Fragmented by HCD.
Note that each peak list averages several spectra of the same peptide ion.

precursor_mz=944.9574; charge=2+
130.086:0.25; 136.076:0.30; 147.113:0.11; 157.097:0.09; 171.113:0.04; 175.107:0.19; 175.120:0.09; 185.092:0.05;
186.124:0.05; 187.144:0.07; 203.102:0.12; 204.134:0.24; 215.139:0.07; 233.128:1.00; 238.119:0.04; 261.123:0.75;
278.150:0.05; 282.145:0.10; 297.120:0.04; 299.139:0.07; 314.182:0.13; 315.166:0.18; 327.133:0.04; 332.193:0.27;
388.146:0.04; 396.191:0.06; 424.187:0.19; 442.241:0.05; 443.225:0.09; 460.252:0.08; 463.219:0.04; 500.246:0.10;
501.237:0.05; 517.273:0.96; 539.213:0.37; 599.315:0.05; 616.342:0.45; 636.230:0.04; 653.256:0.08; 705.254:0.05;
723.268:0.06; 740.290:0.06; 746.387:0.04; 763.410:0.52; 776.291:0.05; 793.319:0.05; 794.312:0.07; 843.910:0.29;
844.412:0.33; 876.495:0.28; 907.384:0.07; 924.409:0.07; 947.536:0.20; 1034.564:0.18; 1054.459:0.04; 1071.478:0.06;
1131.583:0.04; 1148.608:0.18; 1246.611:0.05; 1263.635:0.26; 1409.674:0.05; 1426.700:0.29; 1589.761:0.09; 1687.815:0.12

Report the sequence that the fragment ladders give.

The neutral mass calculated from the precursor m/z 944.9574 and charge 2+ is 1887.900 Da.

Beginning at water plus a proton (19.018), read the y ions from the C-terminus:
y1 147.113: +128.095 = K
y2 204.134: +57.021 = G
y3 332.193: +128.059 = Q
y4 460.252: +128.059 = Q
y5 517.273: +57.021 = G
y6 616.342: +99.069 = V
y7 763.410: +147.068 = F
y8 876.495: +113.085 = L/I
y9 947.536: +71.041 = A
y10 1034.564: +87.028 = S
y11 1148.608: +114.044 = N
y12 1263.635: +115.027 = D
y13 1426.700: +163.065 = Y
y14 1589.761: +163.061 = Y
Mass difference, last y ion to MH+: 299.15 = a mass that would fit L/I + W

b ladder as read from the N-terminus, with a proton (1.007) as the base:
b2 203.102: +202.095 = a mass that would fit A + M, or C + V, or T + T
b4 463.219: +260.117 = a mass that would fit L/I + M(+15.99), or P + Y

Across the two ladders, b 203.102 to the complement of y 1589.761: 97.05 = P

Sequence with mass gaps: (202.095 Da)PYYDNSALFVGQQGK. L = Leu or Ile.

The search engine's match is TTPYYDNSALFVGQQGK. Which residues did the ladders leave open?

TT accounts for the 202.095 gap (calc. 202.095).
Total: 1887.900 Da calculated, 1887.900 Da from the precursor.

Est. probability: 99%
Fragment assignments: y1 147.113, y2 204.134, y3 332.193, y4 460.252, y5 517.273, y6 616.342, y7 763.410, y8 876.495, y9 947.536, y10 1034.564, y11 1148.608, y12 1263.635, y13 1426.700, y14 1589.761, y15 2+ 843.910, b2 203.102, b4 463.219, y1-NH3 130.086, y2-H2O 186.124, y3-H2O 314.182, y3-NH3 315.166, y4-H2O 442.241, y4-NH3 443.225, y5-NH3 500.246, y6-NH3 599.315, y7-NH3 746.387, y11-NH3 1131.583, y12-NH3 1246.611, y13-NH3 1409.674, b2-H2O 185.092, b3-H2O 282.145, a2 175.107, int(VG) 157.097, int(PY-CO) 233.128, int(PY) 261.123, int(YY-CO) 299.139, int(YY) 327.133, int(DNSA) 388.146, int(PYY) 424.187, int(PYYD) 539.213, int(PYYDN) 653.256, int(PYYDNS) 740.290, imm Y 136.076, y15 2+ M+1 844.412